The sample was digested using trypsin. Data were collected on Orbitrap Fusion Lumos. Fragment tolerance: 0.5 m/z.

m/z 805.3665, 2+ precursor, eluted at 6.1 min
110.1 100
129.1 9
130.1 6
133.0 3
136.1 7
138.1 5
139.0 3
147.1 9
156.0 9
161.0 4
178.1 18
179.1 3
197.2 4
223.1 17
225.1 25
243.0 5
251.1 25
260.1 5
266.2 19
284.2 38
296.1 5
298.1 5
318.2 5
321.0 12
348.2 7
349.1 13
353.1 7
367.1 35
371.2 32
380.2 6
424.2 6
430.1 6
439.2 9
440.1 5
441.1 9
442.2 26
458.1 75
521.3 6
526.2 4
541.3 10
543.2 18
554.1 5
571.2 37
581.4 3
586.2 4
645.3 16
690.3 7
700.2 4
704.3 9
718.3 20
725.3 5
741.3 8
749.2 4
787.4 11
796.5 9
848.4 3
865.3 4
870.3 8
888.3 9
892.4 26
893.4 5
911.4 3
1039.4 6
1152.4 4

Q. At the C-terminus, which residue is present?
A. That is lysine (K).

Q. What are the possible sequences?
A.
1. C(cam)C(cam)HLFSTYVASHK, high

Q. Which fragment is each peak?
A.
mz,ion
147.1,y1
284.2,y2
371.2,y3
442.2,y4
541.3,y5
704.3,y6
892.4,y8
645.3,y11++
725.3,y12++
321.0,b2
458.1,b3
571.2,b4
718.3,b5
129.1,y1-H2O
266.2,y2-H2O
424.2,y4-H2O
441.1,b3-NH3
700.2,b5-H2O
888.3,b7-H2O
133.0,a1
430.1,a3
543.2,a4
690.3,a5
787.4,y7-H2O or b6-H2O
796.5,precursor-H2O++
110.1,H immonium
136.1,Y immonium
893.4,y8 isotope

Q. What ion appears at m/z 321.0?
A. You are looking at b2 at m/z 321.0, which corresponds to the first 2 residues (CC), charge 1+.

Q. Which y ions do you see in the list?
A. y1, y2, y3, y4, y5, y6, y8, y11 and y12.

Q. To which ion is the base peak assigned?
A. m/z 110.1 is identified as H immonium, representing the immonium ion of histidine.

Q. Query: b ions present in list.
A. b2, b3, b4 and b5.